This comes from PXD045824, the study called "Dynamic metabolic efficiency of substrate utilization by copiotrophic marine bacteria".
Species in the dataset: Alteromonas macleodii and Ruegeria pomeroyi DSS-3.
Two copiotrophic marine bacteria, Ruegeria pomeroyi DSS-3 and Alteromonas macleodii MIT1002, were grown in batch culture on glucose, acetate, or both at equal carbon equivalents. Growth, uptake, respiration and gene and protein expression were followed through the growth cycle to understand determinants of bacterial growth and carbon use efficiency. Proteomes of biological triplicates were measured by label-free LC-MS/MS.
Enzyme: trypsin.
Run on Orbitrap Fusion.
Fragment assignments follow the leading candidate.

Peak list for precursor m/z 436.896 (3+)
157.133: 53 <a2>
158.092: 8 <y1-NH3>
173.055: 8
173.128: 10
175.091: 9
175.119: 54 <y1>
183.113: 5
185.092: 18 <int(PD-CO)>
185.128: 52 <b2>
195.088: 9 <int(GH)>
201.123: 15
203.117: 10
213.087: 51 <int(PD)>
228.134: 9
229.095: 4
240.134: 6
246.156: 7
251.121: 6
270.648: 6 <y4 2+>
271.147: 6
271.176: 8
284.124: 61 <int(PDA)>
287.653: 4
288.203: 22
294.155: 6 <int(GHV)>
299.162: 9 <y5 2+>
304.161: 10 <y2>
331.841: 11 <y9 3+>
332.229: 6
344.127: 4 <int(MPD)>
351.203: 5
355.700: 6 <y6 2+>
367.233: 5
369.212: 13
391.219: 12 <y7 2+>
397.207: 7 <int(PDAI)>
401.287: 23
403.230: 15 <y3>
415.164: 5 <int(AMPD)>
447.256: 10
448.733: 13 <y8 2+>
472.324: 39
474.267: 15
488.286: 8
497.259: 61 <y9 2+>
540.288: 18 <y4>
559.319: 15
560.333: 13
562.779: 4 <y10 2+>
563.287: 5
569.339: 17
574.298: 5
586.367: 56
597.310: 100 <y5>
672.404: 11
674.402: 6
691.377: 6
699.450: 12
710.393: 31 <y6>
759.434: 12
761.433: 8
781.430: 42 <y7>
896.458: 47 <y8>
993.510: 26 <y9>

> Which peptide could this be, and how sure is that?
#1 LAMPDAIGHVER | very strong, 99%